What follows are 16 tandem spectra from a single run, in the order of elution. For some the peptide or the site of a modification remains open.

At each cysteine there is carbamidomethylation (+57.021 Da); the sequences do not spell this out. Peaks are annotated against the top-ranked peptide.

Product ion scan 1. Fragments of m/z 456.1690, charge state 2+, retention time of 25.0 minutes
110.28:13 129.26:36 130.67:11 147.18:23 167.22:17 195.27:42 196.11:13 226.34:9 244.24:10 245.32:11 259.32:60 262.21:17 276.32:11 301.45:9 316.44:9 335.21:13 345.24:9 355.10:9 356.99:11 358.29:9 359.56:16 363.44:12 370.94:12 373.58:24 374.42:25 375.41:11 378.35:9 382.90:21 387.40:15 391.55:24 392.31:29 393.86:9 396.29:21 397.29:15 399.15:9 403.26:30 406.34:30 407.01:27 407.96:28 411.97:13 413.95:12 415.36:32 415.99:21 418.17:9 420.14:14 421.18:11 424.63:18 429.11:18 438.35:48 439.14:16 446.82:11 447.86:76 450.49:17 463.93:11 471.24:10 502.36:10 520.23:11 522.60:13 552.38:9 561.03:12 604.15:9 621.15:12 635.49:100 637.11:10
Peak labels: y1 +K 147.18; y2 +D 262.21; y4 +EE 520.23; y5 +D 635.49; b3 +EM[+15.9949]D 392.31; y1-H2O 129.26; b2-H2O 259.32; b3-H2O or y3-NH3 374.42
First choice: EM[+15.9949]DEEDK - 99%

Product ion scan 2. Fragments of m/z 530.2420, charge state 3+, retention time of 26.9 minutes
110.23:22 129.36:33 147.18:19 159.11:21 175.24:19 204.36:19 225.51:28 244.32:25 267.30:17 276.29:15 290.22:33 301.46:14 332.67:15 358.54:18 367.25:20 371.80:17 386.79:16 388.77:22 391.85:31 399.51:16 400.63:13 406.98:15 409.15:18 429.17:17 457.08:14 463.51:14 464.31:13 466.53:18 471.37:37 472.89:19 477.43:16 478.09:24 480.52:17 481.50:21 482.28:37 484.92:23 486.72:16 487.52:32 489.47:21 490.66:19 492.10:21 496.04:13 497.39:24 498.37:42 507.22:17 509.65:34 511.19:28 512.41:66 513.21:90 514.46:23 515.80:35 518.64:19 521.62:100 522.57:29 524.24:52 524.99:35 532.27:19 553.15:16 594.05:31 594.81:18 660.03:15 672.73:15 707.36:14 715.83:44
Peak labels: none made
First choice: not identified

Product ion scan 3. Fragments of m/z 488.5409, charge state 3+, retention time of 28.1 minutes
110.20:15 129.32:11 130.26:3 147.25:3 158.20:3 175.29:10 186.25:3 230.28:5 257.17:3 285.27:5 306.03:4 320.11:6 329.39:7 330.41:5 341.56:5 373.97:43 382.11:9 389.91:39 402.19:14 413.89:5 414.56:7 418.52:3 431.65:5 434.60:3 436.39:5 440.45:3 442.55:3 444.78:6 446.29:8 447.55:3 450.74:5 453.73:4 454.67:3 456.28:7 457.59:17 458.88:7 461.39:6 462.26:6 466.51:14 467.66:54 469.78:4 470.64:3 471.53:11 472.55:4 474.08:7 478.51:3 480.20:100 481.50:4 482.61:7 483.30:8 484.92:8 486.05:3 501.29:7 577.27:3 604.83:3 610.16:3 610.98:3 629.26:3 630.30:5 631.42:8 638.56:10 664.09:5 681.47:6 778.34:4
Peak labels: y1 +K 147.25; b2 +HF 285.27; b4 +SE 501.29; a2 257.17; H immonium 110.20
First choice: HFSEHPSM[+15.9949]SNM[+15.9949]K - 90%

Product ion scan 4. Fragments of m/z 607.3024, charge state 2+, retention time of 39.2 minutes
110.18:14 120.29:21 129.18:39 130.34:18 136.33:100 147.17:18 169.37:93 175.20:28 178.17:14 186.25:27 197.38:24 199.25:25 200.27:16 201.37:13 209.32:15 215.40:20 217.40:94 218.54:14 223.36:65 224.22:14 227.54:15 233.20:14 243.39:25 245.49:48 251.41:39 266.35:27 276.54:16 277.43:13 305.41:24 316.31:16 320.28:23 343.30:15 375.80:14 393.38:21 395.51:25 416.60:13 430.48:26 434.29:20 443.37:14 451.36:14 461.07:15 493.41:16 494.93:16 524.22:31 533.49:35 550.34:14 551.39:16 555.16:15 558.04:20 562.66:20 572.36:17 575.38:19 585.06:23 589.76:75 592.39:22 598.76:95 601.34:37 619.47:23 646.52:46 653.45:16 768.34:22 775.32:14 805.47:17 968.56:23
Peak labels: y1 +K 147.17; y3 +GT 305.41; y4 +E 434.29; y5 +V 533.49; y6 +I 646.52; b2 +YS 251.41; y1-H2O 129.18; b2-H2O 233.20; b3-H2O 320.28; b5-H2O 550.34; a2 223.36; precursor-H2O²⁺ 598.76
First choice: YSSTEIVEGTK - 99%

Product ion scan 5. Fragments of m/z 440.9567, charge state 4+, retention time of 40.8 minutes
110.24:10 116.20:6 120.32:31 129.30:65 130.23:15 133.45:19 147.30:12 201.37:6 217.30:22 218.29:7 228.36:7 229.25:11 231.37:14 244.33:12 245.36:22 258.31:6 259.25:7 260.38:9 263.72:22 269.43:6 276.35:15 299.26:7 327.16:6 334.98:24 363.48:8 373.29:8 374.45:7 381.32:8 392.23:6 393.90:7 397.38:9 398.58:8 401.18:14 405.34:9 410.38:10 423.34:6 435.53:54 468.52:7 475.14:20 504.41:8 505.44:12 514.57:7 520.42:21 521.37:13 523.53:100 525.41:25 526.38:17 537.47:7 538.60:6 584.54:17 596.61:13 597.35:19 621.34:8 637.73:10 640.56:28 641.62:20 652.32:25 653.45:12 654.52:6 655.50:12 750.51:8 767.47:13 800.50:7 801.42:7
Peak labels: none made
First choice: not identified

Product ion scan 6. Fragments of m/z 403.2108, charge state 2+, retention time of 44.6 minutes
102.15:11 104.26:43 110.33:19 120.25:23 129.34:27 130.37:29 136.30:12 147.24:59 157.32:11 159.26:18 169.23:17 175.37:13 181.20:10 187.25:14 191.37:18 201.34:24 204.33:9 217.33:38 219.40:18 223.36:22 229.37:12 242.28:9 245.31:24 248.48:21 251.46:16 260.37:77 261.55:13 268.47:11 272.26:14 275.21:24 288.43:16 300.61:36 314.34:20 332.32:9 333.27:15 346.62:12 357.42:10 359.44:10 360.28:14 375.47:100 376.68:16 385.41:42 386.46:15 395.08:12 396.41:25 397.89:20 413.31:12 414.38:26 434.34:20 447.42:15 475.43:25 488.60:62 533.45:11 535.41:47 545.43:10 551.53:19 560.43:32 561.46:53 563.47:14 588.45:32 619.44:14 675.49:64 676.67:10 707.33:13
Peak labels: y1 +K 147.24; y2 +I 260.37; y3 +D 375.47; y4 +I 488.60; y5 +M 619.44; b2 +EG 187.25; y1-H2O 129.34; y2-H2O 242.28; y3-H2O 357.42; b2-H2O 169.23; b4-H2O 413.31; a1 102.15; a2 159.26; M immonium 104.26
First choice: EGMIDIK - 95%

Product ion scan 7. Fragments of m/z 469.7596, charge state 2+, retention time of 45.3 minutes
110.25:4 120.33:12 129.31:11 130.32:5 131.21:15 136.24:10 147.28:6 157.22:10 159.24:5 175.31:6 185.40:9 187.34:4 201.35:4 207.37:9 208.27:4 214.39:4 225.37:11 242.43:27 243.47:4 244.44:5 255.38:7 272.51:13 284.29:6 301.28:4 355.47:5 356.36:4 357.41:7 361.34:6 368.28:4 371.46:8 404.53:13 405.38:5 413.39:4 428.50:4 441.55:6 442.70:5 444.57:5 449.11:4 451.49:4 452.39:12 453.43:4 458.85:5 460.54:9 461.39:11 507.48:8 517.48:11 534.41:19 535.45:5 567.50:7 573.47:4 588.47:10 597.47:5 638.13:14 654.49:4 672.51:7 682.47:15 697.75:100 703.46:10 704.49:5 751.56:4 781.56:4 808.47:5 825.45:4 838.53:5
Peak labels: y1 +R 175.31; y2 +P 272.51; y3 +V 371.46; y4 +Y 534.41; y5 +Y 697.75; b2 +LQ 242.43; y1-H2O 157.22; y2-NH3 255.38; y4-NH3 517.48; b2-NH3 225.37; a2 214.39; Y immonium 136.24; y4 13C 535.45
First choice: LQYYVPR - 95%

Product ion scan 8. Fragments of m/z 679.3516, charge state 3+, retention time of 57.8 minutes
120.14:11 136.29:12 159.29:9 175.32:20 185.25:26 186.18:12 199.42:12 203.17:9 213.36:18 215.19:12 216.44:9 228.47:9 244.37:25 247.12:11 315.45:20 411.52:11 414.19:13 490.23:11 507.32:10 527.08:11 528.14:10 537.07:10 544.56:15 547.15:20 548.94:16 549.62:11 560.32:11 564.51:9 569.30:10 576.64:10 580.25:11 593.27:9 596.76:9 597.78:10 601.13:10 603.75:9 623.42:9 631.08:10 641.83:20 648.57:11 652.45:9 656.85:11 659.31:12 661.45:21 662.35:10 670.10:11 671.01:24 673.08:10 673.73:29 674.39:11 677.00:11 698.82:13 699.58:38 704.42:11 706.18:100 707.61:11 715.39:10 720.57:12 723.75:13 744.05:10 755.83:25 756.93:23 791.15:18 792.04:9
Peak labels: y4 490.23; y6 +TI 704.42; y9²⁺ +M[+15.9949]YH 576.64; y10²⁺ +M 641.83; y12²⁺ +GA 706.18; y14²⁺ +AV 791.15; a2 185.25
First choice: VLNEAVGAMM[+15.9949]YHTITLTR - 70% or VLNEAVGAM[+15.9949]MYHTITLTR - 25%
The fragments leave the site open.

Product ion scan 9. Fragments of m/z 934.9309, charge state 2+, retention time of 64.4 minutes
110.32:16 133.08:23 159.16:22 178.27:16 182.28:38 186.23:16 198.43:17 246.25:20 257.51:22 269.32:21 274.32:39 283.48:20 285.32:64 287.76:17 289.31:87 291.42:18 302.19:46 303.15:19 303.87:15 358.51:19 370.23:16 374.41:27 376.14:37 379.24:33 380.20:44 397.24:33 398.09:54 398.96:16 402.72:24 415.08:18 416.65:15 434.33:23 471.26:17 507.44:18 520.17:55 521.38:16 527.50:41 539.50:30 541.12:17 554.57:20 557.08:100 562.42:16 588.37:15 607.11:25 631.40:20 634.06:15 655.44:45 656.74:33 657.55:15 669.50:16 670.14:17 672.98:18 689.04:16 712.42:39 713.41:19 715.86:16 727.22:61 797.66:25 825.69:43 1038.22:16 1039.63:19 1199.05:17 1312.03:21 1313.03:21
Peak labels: none made
First choice: unassigned

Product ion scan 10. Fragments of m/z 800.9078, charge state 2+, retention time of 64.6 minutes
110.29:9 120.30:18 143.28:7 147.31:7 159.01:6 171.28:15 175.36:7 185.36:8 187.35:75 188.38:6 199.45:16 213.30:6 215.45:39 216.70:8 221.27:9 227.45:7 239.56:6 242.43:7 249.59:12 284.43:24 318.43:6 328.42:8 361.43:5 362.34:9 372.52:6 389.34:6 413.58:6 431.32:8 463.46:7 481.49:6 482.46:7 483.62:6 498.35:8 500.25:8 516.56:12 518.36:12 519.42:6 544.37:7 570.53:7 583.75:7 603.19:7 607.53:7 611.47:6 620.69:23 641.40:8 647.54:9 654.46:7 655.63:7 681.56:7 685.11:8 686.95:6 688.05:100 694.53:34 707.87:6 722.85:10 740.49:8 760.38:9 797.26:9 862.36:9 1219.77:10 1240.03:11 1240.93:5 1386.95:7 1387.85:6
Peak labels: y1 +K 147.31; y3 +LE 389.34; y4 +E 518.36; y5 +E 647.54; y6 +L 760.38; y10 1240.03; y10²⁺ 620.69; y11 +F 1386.95; b2 +TI 215.45; b3 +F 362.34; b4 +T 463.46; a2 187.35; F immonium 120.30; y10 13C 1240.93; y11 13C 1387.85
First choice: TIFTSYQLEELEK - 99%

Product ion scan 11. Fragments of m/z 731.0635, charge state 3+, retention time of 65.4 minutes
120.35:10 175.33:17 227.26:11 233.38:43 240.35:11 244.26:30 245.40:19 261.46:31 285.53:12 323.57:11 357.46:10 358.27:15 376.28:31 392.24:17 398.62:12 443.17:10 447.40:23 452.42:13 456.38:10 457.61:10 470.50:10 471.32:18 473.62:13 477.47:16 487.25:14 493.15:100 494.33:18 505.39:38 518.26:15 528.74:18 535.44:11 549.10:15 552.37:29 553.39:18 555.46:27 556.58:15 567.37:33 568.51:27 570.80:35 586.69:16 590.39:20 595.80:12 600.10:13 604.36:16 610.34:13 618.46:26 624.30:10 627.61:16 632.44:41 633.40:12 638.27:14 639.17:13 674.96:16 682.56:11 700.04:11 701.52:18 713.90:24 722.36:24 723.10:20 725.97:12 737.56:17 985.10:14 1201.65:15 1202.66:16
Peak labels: none made
First choice: none found

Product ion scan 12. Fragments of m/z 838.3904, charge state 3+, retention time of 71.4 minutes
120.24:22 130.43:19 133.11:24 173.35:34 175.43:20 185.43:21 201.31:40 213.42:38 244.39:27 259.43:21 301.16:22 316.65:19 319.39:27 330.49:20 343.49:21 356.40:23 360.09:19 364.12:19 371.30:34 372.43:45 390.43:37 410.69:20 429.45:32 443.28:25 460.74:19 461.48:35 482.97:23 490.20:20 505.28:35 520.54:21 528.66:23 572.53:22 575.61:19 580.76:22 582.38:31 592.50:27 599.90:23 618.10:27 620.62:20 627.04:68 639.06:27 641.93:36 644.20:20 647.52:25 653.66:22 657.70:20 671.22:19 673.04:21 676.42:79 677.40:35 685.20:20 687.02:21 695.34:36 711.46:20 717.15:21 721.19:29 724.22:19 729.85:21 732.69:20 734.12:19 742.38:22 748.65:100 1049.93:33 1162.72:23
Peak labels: y4 520.54; y6 +PM 748.65; y9 +VTT 1049.93; y10 +I 1162.72; y12²⁺ +QV 695.34; b3 +EM[+15.9949]L 390.43; b4 +A 461.48; b12²⁺ 627.04; b13²⁺ +V 676.42; b3-H2O 372.43; b12-H2O²⁺ 618.10; b14-H2O²⁺ 724.22
First choice: EM[+15.9949]LAGCGAGTCQVIVTTPMEMLK - 90%

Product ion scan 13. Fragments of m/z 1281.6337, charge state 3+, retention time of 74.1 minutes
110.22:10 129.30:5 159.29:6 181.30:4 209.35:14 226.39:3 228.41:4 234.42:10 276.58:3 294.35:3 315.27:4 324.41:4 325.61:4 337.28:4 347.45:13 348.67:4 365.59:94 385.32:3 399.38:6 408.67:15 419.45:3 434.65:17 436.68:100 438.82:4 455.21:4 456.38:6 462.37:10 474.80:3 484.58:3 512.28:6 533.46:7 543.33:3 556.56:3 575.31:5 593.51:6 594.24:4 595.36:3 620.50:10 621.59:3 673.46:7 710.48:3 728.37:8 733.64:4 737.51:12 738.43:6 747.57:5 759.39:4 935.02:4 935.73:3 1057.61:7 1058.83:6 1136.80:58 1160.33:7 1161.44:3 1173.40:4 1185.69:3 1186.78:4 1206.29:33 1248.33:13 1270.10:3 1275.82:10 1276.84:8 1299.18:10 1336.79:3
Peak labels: none made
First choice: no peptide assigned

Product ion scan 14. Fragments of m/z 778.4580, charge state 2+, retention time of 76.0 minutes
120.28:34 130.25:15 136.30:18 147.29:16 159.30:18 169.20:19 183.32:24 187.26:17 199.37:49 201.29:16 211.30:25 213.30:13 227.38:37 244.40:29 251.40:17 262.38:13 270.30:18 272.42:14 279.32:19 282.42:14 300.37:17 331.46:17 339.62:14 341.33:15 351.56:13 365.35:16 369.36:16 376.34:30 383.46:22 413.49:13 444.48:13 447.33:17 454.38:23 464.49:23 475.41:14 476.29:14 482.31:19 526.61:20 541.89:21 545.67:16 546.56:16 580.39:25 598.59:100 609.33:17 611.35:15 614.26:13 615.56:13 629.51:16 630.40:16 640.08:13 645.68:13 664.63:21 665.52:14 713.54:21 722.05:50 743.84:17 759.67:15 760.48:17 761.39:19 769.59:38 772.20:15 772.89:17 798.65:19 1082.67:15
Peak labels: y1 +K 147.29; y5 598.59; y7 +SL 798.65; y13²⁺ 722.05; b2 +LP 211.30; b3 +A 282.42; b4 +T 383.46; b5 +V 482.31; b6 +F 629.51; y1-NH3 130.25; b4-H2O 365.35; b6-H2O 611.35; a2 183.32; a5 454.38; b5-H2O or y8²⁺ 464.49; precursor-H2O²⁺ 769.59; F immonium 120.28
First choice: LPATVFESLPLQIK - 99%

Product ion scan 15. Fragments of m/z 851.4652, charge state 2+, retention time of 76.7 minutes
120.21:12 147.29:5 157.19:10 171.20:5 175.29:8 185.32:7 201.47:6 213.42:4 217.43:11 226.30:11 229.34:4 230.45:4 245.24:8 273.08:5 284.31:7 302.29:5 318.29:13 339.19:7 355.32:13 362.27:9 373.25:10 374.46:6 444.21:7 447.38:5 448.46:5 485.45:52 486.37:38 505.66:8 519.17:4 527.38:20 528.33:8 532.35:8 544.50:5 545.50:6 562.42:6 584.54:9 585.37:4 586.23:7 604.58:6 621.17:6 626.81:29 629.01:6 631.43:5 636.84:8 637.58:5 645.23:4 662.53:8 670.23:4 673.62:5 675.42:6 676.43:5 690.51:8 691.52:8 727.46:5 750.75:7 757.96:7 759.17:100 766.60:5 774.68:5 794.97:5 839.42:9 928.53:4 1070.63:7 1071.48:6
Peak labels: none made
First choice: no confident match

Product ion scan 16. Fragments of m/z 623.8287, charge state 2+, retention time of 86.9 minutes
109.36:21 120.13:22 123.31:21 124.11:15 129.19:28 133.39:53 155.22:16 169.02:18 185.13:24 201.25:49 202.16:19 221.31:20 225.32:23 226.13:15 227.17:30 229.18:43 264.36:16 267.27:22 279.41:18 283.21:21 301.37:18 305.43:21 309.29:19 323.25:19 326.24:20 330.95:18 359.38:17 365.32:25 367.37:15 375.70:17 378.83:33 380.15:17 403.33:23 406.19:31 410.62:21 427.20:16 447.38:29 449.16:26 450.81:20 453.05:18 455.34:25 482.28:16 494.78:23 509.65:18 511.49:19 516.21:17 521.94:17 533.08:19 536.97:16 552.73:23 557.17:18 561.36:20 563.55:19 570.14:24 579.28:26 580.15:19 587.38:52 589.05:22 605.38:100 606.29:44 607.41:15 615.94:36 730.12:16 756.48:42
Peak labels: none made
First choice: not identified

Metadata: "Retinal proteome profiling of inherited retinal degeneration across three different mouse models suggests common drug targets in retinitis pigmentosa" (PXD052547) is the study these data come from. The sample derives from Mus musculus. Experimental condition: material: retina; genotype: RhoP23H/WT heterozygous; health: retinitis pigmentosa model (autosomal dominant). Digestion was done with trypsin. Spectra were acquired by HCD fragmentation; the instrument was Orbitrap Fusion Lumos. Fragment tolerance: 0.5 m/z.